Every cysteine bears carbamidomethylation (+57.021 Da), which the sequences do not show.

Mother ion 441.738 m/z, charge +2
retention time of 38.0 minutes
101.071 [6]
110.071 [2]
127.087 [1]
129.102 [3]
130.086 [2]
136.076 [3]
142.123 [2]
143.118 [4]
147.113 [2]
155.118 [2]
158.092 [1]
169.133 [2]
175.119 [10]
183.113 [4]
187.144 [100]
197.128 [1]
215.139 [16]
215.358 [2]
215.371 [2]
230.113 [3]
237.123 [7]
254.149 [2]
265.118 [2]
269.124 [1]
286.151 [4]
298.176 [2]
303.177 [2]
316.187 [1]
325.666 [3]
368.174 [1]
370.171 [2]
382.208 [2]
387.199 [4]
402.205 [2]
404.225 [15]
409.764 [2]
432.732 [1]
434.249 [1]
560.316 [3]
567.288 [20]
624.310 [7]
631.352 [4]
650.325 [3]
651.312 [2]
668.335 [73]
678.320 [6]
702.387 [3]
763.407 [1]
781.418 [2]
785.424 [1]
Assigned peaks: 175.119 y1 +R, 303.177 y2 +Q, 404.225 y3 +T, 567.288 y4 +Y, 668.335 y5 +T, 781.418 y6 +L, 215.139 b2 +TL, 316.187 b3 +T, 158.092 y1-NH3, 286.151 y2-NH3, 387.199 y3-NH3, 650.325 y5-H2O, 651.312 y5-NH3, 325.666 y5-H2O++, 763.407 y6-H2O, 382.208 y6-H2O++, 197.128 b2-H2O, 298.176 b3-H2O, 187.144 a2, 432.732 p-H2O++, 230.113 internal TQ, 237.123 internal TY-CO, 265.118 internal TY, 101.071 Q immonium, 136.076 Y immonium
Best match: TLTYTQR
Probability correct: 0.99
Modified residues: none; Theoretical neutral mass: 881.4607 Da; Share of listed intensity explained: 82%; Bond coverage: 6 of 6

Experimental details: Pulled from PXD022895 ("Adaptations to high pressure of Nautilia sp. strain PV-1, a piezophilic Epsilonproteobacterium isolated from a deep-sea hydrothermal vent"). Source species: Nautilia sp. PV-1. Sample conditions: strain: PV-1; material: cells; genome: NZ_CP026530. Enzyme used for proteolysis: trypsin. Data acquired on Q Exactive HF.